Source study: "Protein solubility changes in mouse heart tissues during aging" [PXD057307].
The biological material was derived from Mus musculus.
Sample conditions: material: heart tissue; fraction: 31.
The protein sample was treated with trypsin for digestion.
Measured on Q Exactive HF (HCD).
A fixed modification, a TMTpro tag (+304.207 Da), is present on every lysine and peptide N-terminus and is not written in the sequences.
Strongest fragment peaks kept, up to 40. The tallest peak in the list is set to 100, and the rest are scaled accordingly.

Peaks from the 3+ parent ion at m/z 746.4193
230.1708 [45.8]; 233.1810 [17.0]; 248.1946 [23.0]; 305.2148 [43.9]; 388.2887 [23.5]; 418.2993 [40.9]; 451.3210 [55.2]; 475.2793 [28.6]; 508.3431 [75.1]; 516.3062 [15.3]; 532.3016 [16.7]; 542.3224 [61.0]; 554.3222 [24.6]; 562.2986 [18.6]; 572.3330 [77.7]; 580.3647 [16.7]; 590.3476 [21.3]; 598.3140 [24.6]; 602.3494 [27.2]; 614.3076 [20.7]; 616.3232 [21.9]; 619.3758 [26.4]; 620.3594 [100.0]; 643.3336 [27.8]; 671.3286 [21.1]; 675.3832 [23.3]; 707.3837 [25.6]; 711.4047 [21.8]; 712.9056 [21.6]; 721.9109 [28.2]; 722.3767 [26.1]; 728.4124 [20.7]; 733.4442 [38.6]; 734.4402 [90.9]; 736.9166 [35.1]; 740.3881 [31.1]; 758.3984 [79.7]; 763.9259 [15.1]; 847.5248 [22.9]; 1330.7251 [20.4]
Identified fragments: 451.3210 (y1); 580.3647 (y2); 711.4047 (y3); 707.3837 (b7^2); 763.9259 (b8^2); 305.2148 (cleaved tag)
Candidate peptides:
  AKMTDEEIMEK: good
Molecular formula: C78[13C]21H168N16[15N]6O30S2
Mass error: +4.3 ppm
Matched intensity: 13%
Bond coverage: 4 of 10
Taxon: Mus musculus